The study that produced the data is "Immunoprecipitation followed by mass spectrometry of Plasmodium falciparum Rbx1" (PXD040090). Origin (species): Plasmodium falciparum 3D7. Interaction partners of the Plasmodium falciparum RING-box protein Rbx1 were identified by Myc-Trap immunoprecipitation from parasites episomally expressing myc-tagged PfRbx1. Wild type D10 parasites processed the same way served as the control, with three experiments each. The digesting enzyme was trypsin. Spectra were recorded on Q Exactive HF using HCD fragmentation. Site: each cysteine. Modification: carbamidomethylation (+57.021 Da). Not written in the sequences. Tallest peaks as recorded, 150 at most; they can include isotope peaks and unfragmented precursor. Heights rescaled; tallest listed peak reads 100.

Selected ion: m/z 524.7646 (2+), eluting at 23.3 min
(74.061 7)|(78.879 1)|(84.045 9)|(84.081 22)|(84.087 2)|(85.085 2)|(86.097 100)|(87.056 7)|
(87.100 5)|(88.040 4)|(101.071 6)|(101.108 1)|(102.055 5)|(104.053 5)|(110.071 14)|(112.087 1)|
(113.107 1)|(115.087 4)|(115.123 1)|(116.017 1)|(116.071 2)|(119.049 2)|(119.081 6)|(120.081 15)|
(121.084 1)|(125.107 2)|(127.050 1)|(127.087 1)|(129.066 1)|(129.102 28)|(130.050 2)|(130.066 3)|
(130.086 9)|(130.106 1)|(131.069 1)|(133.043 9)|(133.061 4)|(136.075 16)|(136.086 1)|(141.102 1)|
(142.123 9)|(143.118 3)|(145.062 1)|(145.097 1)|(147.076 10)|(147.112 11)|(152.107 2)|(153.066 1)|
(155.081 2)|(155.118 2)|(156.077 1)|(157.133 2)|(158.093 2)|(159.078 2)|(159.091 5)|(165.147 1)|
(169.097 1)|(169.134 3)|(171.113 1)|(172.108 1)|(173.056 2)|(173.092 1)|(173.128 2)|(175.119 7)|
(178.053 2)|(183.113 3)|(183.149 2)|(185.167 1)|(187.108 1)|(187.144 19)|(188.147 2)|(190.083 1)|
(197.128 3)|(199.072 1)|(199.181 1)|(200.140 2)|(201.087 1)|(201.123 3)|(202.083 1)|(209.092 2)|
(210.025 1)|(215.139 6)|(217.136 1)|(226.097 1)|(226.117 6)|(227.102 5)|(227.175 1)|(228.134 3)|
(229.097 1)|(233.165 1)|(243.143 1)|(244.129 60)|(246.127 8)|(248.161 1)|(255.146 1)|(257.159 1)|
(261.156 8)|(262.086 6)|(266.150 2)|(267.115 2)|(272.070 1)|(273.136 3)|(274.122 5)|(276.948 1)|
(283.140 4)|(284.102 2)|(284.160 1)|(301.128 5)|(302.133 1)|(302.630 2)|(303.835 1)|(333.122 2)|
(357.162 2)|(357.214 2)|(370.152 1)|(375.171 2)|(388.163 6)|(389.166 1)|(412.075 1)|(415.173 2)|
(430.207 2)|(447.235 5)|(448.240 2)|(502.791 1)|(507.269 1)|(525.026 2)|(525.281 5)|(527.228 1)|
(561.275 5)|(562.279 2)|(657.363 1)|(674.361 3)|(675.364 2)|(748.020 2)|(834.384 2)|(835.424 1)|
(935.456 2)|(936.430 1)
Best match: ITCLNWNK (prob. 0.99)
Mods: only the fixed ones | Precursor error: -2.4 ppm | Matched intensity: 60% | Species: Plasmodium falciparum | Precursor neutral mass: 1047.515 Da | Order taken from the database: I1-T2
Peak assignments:
mz,ion
86.097,L/I immonium
244.129,y2-NH3
129.102,y1-H2O
84.081,K-NH3 immonium
187.144,a2
147.112,y1
130.086,y1-NH3
133.043,C(cam) immonium
261.156,y2
246.127,CL-CO internal
74.061,T immonium
87.056,N immonium
388.163,CLN internal
262.086,TC internal
215.139,b2
447.235,y3
87.100,L/I immonium isotope
159.091,W immonium
561.275,y4
274.122,CL internal
301.128,NW internal
273.136,NW-CO internal
674.361,y5
228.134,LN internal
197.128,b2-H2O
188.147,a2 isotope
834.384,y6
430.207,y3-NH3
562.279,y4 isotope
375.171,b3
200.140,LN-CO internal
448.240,y3 isotope
675.364,y5 isotope
357.162,b3-H2O
415.173,NWN internal
85.085,K-NH3 immonium isotope
243.143,y2-H2O
302.133,NW internal isotope
389.166,CLN internal isotope
101.108,K immonium